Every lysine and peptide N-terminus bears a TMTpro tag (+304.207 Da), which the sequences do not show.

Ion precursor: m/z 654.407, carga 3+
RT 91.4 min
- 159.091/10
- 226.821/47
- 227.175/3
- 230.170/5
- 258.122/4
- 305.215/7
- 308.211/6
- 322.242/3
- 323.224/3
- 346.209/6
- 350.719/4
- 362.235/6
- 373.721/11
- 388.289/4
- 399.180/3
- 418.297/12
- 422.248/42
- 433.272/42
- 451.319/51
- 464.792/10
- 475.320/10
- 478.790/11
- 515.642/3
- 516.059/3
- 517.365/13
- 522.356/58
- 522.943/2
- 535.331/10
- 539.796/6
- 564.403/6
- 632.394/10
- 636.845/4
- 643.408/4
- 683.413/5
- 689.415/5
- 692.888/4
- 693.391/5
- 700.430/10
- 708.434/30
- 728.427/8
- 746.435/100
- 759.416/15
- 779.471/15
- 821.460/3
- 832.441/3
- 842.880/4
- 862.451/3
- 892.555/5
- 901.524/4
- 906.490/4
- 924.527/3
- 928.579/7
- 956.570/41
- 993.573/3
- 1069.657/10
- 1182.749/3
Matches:
1) IVN(+0.98)GGPLLLAWAK, probability 99%
Modifications: deamidation on N3 | Molecular formula: C81[13C]14H155N17[15N]4O22 | Calculated monoisotopic mass: 1960.2007 Da | Matched intensity: 56% | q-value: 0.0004 | Measured neutral mass: 1960.199 Da | Residues whose order the peaks leave open: P6-L7
Peak labels:
- 159.091/10 imm. W
- 226.821/47 unknown
- 227.175/3 int(LL)
- 230.170/5 unknown
- 258.122/4 int(AW)
- 305.215/7 intact tag
- 308.211/6 unknown
- 322.242/3 unknown
- 323.224/3 unknown
- 346.209/6 y3-NH3^2
- 350.719/4 unknown
- 362.235/6 unknown
- 373.721/11 unknown
- 388.289/4 unknown
- 399.180/3 unknown
- 418.297/12 b1
- 422.248/42 unknown
- 433.272/42 unknown
- 451.319/51 y1
- 464.792/10 unknown
- 475.320/10 unknown
- 478.790/11 unknown
- 515.642/3 unknown
- 516.059/3 unknown
- 517.365/13 b2
- 522.356/58 y2
- 522.943/2 unknown
- 535.331/10 unknown
- 539.796/6 unknown
- 564.403/6 unknown
- 632.394/10 b3
- 636.845/4 unknown
- 643.408/4 unknown
- 683.413/5 unknown
- 689.415/5 b4
- 692.888/4 unknown
- 693.391/5 unknown
- 700.430/10 unknown
- 708.434/30 y3
- 728.427/8 b5-H2O
- 746.435/100 b5
- 759.416/15 unknown
- 779.471/15 y4
- 821.460/3 unknown
- 832.441/3 unknown
- 842.880/4 unknown
- 862.451/3 unknown
- 892.555/5 y5
- 901.524/4 unknown
- 906.490/4 unknown
- 924.527/3 unknown
- 928.579/7 a7
- 956.570/41 b7
- 993.573/3 unknown
- 1069.657/10 b8
- 1182.749/3 b9

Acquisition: The enzyme used for digestion was trypsin. MS/MS acquired on Orbitrap Fusion Lumos.